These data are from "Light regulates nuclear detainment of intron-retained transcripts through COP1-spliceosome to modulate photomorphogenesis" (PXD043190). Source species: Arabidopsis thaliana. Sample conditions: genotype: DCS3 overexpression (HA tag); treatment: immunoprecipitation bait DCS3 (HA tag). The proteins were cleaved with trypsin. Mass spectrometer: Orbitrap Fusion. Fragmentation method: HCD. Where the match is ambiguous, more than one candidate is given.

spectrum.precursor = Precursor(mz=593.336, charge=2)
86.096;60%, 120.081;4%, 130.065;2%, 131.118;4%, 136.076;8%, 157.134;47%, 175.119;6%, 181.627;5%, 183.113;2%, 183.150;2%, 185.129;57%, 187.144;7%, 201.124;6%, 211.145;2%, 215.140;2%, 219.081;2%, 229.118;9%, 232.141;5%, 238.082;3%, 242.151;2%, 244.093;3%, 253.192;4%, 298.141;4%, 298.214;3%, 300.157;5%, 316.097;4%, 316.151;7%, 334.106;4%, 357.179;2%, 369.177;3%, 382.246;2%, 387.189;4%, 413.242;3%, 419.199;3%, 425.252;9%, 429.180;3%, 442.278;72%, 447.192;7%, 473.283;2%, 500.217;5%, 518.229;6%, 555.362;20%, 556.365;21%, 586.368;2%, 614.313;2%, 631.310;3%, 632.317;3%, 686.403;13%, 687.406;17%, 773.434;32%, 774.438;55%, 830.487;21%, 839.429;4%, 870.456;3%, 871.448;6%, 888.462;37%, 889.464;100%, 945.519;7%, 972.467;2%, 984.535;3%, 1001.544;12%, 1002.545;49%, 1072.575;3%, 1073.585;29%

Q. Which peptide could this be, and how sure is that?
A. IAIDSMIPIGR
Chance of being right: 99%

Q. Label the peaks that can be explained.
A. {"y1": 175.119, "y2": 232.141, "y4": 442.278, "y5": 555.362, "y6": 686.403, "y7": 773.434, "y8": 888.462, "y9": 1001.544, "y10": 1072.575, "b2": 185.129, "b3": 298.214, "b4": 413.242, "b6": 631.310, "y4-NH3": 425.252, "y8-H2O": 870.456, "a2": 157.134, "internal-IP-CO": 183.150, "internal-ID-CO": 201.124, "internal-IP": 211.145, "internal-SM": 219.081, "internal-ID": 229.118, "internal-IDS-H2O": 298.141, "internal-AID": 300.157, "internal-DSM-H2O": 316.097, "internal-IDS": 316.151, "internal-DSM": 334.106, "internal-AIDS": 387.189, "internal-IDSM": 447.192, "immonium L/I": 86.096}

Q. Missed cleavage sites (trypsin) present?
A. The peptide contains none.

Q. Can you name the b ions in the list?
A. b2, b3, b4 and b6.

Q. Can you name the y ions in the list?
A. y1, y2, y4, y5, y6, y7, y8, y9 and y10.

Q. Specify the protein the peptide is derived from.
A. ATP synthase subunit alpha, chloroplastic (atpA, P56757), residues 152 to 162.